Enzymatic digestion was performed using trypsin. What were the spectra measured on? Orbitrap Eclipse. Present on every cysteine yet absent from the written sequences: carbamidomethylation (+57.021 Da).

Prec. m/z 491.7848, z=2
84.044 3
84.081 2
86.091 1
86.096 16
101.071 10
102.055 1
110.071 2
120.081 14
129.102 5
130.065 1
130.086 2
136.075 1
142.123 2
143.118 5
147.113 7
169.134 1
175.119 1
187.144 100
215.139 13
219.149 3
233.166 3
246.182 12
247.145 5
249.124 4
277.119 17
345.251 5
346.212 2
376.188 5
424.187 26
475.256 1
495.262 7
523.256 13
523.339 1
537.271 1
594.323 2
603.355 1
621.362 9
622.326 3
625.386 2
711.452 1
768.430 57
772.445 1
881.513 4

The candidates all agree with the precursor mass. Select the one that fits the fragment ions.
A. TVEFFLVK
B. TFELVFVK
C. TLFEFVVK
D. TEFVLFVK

TLFEFVVK, candidate C.

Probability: 0.99
Fragment assignments: 84.04 [imm. E-H2O] | 84.08 [imm. K-NH3] | 86.10 [imm. L/I] | 102.06 [imm. E] | 120.08 [imm. F] | 129.10 [y1-H2O] | 130.09 [y1-NH3] | 147.11 [y1] | 187.14 [a2] | 215.14 [b2] | 219.15 [int FV-CO] | 246.18 [y2] | 247.15 [int FV] | 249.12 [int FE-CO] | 277.12 [int FE] | 345.25 [y3] | 346.21 [int FVV] | 376.19 [int EFV] | 424.19 [int FEF] | 475.26 [int EFVV] | 523.26 [int FEFV] | 537.27 [int LFEF] | 603.36 [y5-H2O] | 621.36 [y5] | 768.43 [y6] | 881.51 [y7]